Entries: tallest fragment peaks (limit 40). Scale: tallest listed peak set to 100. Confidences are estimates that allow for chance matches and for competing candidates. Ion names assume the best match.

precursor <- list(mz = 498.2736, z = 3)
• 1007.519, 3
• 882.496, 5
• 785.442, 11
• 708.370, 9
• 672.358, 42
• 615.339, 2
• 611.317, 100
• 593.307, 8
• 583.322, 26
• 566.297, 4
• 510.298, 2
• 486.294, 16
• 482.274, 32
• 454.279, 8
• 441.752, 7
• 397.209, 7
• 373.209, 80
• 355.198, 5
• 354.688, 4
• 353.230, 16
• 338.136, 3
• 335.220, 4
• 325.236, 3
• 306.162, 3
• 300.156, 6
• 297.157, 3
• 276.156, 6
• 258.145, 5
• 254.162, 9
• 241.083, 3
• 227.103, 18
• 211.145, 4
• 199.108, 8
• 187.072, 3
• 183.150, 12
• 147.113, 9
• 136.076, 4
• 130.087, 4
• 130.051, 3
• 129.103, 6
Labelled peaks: 611.317 -> b5+ | 373.209 -> y3+ | 672.358 -> y6+ | 482.274 -> b4+ | 583.322 -> a5+ | 227.103 -> internal Q[Deamidated]P | 353.230 -> b3+ | 486.294 -> y4+ | 183.150 -> internal PL-CO | 785.442 -> y7+ | 147.113 -> y1+ | 254.162 -> b2+ | 708.370 -> b6+ | 593.307 -> b5-H2O+ | 454.279 -> a4+ | 199.108 -> internal Q[Deamidated]P-CO | 441.752 -> y8++ | 397.209 -> internal Q[Deamidated]PLG | 129.103 -> y1-H2O+ | 276.156 -> y2+ | 300.156 -> internal LGE | 258.145 -> y2-H2O+ | 355.198 -> y3-H2O+ | 882.496 -> y8+ | 335.220 -> b3-H2O+ | 130.087 -> y1-NH3+ | 354.688 -> b6++ | 211.145 -> internal PL | 187.072 -> internal GE | 297.157 -> b5-H2O++ | 306.162 -> b5++ | 1007.519 -> b9+ | 325.236 -> a3+ | 510.298 -> internal PLGEI | 615.339 -> y5+
Top hit: RPVEQ[Deamidated]PLGEIPEK (confidence 99%)
Theoretical neutral mass: 1491.7933 Da
Backbone bonds with an ion: 11 of 12
Taxon: Homo sapiens
Neutral mass: 1491.799 Da
Stretches of unproven order: R1-P2

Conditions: The sample was prepared from Homo sapiens. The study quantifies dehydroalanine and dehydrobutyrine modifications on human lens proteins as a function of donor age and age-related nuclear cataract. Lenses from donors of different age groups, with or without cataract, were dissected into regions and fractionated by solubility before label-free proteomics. Digestion was done with trypsin. Spectra were recorded on Q Exactive using HCD fragmentation.